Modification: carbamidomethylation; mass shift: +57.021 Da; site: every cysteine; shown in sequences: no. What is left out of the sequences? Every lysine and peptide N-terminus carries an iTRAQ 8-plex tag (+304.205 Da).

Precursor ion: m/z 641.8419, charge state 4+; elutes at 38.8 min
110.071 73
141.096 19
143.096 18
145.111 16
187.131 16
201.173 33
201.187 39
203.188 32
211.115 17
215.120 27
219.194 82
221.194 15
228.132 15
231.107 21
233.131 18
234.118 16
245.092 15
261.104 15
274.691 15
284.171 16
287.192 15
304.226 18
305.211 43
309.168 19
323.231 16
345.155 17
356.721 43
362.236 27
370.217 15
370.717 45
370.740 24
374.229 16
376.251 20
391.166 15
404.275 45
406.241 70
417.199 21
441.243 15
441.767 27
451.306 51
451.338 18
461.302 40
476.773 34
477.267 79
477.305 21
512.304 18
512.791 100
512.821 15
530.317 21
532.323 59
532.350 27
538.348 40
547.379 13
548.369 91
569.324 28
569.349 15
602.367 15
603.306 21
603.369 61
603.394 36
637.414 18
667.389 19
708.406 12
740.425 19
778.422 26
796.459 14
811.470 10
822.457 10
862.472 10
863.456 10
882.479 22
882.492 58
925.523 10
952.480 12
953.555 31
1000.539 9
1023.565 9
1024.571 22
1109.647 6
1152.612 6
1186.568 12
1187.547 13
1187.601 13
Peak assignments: 548.369 (y2+), 274.691 (y2++), 708.406 (y3+), 952.480 (y5+), 404.275 (b1+), 532.350 (b2+), 603.369 (b3+), 740.425 (b4+), 370.717 (b4++), 811.470 (b5+), 406.241 (b5++), 953.555 (b7+), 1024.571 (b8+), 512.791 (b8++), 862.472 (b14-H2O++), 110.071 (immonium H), 305.211 (tag ion)
Suggested sequence: VQAHAAAALINFTEDCPK
Probability correct: 0.99
PTMs: only the fixed ones; Formula: C99[13C]14H182N30[15N]2O33S; Share of listed intensity explained: 31%; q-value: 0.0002; Stretches of unproven order: L9-T13, E14-D15, P17-K18

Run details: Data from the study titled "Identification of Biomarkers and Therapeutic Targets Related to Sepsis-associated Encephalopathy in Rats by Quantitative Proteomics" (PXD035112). The sample is from Rattus norvegicus. The sample: strain: Sprague-Dawley; material: whole brain tissue; time: 24 h after surgery; mixed groups: cecal ligation and puncture sepsis and sham surgery. Enzymatic digestion was performed using trypsin. Instrument of acquisition: TripleTOF 5600.